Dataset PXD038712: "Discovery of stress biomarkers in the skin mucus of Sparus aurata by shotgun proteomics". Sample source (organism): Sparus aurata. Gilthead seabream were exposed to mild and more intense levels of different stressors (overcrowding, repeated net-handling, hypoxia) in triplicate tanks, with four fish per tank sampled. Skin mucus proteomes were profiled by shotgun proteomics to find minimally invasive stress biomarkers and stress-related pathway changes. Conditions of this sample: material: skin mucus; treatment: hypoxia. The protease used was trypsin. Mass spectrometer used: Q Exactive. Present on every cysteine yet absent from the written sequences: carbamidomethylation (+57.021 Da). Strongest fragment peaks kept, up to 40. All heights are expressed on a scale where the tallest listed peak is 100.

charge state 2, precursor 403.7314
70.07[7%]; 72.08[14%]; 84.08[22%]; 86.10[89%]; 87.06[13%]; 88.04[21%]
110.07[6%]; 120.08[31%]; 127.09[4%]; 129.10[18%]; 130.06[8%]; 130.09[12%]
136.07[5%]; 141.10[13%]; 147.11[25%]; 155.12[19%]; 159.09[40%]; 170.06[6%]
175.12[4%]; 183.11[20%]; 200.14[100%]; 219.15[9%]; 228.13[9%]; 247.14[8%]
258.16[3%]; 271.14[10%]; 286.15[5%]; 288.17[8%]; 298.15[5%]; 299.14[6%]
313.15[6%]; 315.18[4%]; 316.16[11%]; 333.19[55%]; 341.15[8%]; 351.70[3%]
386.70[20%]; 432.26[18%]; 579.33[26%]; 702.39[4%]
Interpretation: no peptide assigned